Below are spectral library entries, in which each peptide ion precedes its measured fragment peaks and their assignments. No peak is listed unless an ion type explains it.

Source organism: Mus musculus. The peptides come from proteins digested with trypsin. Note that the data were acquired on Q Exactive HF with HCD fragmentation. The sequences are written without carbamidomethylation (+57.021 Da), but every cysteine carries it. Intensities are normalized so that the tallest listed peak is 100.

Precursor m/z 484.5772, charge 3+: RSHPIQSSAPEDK
  (129.102 48) y1-H2O+
  (129.112 2) a1+
  (130.086 19) y1-NH3+
  (147.112 19) y1+
  (159.076 1) int. SA
  (183.149 37) int. PI-CO
  (191.103 6) b3++
  (198.086 1) int. QS-H2O
  (199.107 4) int. PE-CO
  (211.144 7) int. PI
  (216.097 2) int. QS
  (225.096 2) int. SH
  (227.100 11) int. PE
  (239.629 12) b4++
  (244.136 7) b2+
  (245.113 2) y2-NH3+
  (262.139 26) y2+
  (296.171 6) b5++
  (339.202 6) int. PIQ
  (342.129 23) int. PED
  (353.204 25) a3+
  (360.199 12) b6++
  (363.192 2) b3-H2O+
  (364.169 3) b3-NH3+
  (373.169 2) y3-H2O+
  (381.199 100) b3+
  (394.709 2) b7-H2O++
  (403.717 4) b7++
  (413.166 1) int. APED
  (438.226 4) b8-H2O++
  (447.231 1) b8++
  (470.224 5) y4-H2O+
  (473.743 5) b9-H2O++
  (488.234 52) y4+
  (541.264 2) y5-H2O+
  (559.269 8) y5+
  (563.339 13) a5+
  (591.336 16) b5+
  (646.308 6) y6+
  (733.335 16) y7+
  (843.379 4) y8-H2O+
  (844.368 11) y8-NH3+
  (861.387 10) y8+
  (936.502 5) a9+
  (964.485 5) b9+
Assignment confidence: 99%

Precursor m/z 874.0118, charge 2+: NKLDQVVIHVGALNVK
  (129.102 100) y1-H2O+
  (147.112 12) y1+
  (226.118 26) b2-NH3+
  (243.143 28) b2+
  (338.216 14) b3-H2O+
  (356.230 19) b3+
  (360.222 12) y3+
  (471.252 18) b4+
  (601.367 20) y6+
  (700.429 13) y7+
  (837.487 24) y8+
  (950.580 16) y9+
  (1049.644 19) y10+
  (1391.819 12) y13+
Assignment confidence: 99%

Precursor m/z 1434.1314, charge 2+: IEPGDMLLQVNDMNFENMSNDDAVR
  (175.119 44) y1+
  (215.139 9) a2+
  (243.135 8) b2+
  (245.132 8) int. ML
  (270.108 100) int. PGD
  (345.224 62) y3+
  (355.231 6) int. LLQ
  (358.213 5) int. MLL
  (401.148 52) int. PGDM
  (460.251 45) y4+
  (494.221 6) b5-H2O+
  (514.232 69) int. PGDML
  (575.278 10) y5+
  (625.268 23) b6-H2O+
  (627.317 47) int. PGDMLL
  (643.270 21) b6+
  (689.324 8) y6+
  (738.353 17) b7-H2O+
  (756.355 36) b7+
  (776.351 48) y7+
  (869.441 10) b8+
  (907.396 22) y8+
  (1021.434 42) y9+
  (1096.576 6) b10+
  (1150.475 27) y10+
  (1297.539 32) y11+
  (1411.591 35) y12+
  (1542.645 36) y13+
  (1657.633 20) y14+
  (1754.652 6) y15-NH3+
  (1771.702 82) y15+
  (1870.782 47) y16+
  (1981.764 27) y17-NH3+
  (1998.799 27) y17+
  (2111.882 27) y18+
Assignment confidence: 99%